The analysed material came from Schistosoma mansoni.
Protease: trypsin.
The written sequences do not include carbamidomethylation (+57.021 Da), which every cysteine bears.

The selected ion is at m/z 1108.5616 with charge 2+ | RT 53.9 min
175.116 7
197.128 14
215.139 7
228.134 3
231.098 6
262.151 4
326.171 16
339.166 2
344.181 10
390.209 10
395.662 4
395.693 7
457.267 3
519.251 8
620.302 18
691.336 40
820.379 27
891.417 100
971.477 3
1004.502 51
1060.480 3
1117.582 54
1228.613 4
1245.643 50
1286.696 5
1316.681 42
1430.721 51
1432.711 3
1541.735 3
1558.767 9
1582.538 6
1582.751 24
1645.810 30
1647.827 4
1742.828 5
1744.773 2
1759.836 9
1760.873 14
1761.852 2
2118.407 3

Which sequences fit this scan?
ITELNSQNAQLIAEATEQSR 0.99

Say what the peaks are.
175.116 y1; 197.128 b2-H2O; 215.139 b2; 228.134 int(LN); 231.098 int(TE); 262.151 y2; 326.171 b3-H2O; 344.181 b3; 390.209 y3; 457.267 b4; 519.251 y4; 620.302 y5; 691.336 y6; 820.379 y7; 891.417 y8; 971.477 b9; 1004.502 y9; 1117.582 y10; 1228.613 y11-NH3; 1245.643 y11; 1316.681 y12; 1430.721 y13; 1558.767 y14; 1645.810 y15; 1742.828 y16-NH3